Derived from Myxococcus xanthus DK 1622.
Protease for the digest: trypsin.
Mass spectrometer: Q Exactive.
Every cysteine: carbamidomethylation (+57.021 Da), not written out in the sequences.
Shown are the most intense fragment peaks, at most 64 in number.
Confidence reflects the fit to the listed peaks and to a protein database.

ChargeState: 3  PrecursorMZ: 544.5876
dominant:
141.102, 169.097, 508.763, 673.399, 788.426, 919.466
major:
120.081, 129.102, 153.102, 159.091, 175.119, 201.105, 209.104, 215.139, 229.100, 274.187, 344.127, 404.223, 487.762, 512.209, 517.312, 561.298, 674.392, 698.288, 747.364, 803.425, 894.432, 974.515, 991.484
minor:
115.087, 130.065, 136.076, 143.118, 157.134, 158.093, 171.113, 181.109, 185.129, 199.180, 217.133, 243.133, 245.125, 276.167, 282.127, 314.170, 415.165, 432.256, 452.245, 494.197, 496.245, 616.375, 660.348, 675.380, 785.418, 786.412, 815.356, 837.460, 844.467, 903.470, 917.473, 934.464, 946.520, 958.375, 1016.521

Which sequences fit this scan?
HATSDWMELEKER
Est. probability: 0.99

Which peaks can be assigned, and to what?
158.09 -> y1-NH3 | 159.09 -> immonium W | 175.12 -> y1 | 181.11 -> a2 | 209.10 -> b2 | 415.17 -> b7(2+) | 432.26 -> y3 | 494.20 -> b5-H2O | 512.21 -> b5 | 561.30 -> y4 | 698.29 -> b6 | 785.42 -> y6-H2O | 803.43 -> y6 | 934.46 -> y7 | 958.38 -> b8